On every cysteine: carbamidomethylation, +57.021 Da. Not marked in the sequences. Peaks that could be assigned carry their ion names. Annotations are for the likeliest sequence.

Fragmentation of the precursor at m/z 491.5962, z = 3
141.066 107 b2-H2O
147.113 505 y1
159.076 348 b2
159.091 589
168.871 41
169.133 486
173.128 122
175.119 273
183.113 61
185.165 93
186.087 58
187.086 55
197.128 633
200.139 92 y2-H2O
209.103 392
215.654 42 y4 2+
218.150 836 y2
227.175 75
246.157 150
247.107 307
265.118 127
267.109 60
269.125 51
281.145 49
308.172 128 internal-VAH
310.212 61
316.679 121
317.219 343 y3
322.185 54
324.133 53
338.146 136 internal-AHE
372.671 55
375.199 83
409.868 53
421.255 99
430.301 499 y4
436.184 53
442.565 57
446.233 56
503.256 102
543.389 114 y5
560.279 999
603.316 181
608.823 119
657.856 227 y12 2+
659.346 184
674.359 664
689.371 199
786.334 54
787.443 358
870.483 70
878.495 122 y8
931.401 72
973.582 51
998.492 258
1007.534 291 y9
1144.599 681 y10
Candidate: GTVAHEGDYLLVAK, probability 99%
Modifications: none
Matched intensity: 37%
Order not fixed by the main ion series: G1-T2, V3-A4, G7-Y9

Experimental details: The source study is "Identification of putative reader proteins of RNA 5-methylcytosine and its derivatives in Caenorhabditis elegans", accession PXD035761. The material is from Caenorhabditis elegans. Sample conditions: material: whole worm lysate, RNA bait pulldown; time: gravid adult; medium: NGM plates with E. coli HB101. Proteolytic enzyme: trypsin. Instrument = Q Exactive. The software merged each recognised isotope cluster into one peak at charge 1.